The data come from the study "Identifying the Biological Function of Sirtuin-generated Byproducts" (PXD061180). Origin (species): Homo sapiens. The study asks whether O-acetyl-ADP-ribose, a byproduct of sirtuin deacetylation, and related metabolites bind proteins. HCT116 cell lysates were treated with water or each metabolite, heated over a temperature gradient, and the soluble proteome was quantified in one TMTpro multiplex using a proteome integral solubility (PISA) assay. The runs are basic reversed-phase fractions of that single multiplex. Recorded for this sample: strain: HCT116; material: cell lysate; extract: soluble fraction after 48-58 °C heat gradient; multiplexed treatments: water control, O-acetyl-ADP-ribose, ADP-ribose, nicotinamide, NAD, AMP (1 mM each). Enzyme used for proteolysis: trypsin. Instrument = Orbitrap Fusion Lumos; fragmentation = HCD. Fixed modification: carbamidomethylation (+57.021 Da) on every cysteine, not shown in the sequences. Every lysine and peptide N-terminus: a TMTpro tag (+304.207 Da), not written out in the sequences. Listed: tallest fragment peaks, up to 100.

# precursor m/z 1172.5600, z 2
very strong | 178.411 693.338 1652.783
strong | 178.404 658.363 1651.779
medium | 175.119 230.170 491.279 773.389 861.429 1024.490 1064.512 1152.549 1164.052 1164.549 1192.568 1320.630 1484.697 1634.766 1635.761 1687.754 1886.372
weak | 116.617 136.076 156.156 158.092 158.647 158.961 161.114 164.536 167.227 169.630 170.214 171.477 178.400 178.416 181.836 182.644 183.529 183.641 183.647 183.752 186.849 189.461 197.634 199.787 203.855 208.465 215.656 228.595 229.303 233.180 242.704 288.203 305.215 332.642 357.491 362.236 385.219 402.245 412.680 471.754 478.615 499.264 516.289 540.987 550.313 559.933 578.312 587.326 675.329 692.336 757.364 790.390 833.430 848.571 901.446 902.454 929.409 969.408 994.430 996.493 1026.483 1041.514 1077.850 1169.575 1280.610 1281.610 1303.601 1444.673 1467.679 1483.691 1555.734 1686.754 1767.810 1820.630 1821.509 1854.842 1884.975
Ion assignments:
* 175.119 = y1
* 288.203 = y2
* 402.245 = y3
* 516.289 = y4
* 587.326 = y5
* 658.363 = y6
* 773.389 = y7
* 901.446 = y8
* 1064.512 = y9
* 1192.568 = y10
* 1320.630 = y11
* 1483.691 = y12
* 1651.779 = y14
* 362.236 = b1
* 491.279 = b2
* 578.312 = b3
* 693.338 = b4
* 790.390 = b5
* 861.429 = b6
* 1024.490 = b7
* 1152.549 = b8
* 1280.610 = b9
* 1686.754 = b12
* 158.092 = y1-NH3
* 385.219 = y3-NH3
* 499.264 = y4-NH3
* 1303.601 = y11-NH3
* 1634.766 = y14-NH3
* 675.329 = b4-H2O
* 550.313 = a3
* 833.430 = a6
* 996.493 = a7
* 1164.052 = precursor-NH3++
* 136.076 = imm. Y
* 305.215 = cleaved tag
* 1164.549 = precursor-NH3++ iso1
* 1635.761 = y14-NH3 iso1
* 1687.754 = b12 iso1
Sequence: GESDPAYQQYQDAANNLR (very high)
Molecular formula: C93[13C]7H151N27[15N]2O36
Calculated mass: 2343.1052 Da
Error: +0.1 ppm
Bonds covered: 17 of 17
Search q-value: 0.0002
Protein: Protein disulfide-isomerase A4 (PDIA4, P13667)
Organism: Homo sapiens
Precursor neutral mass: 2343.105 Da
Order taken from the database: none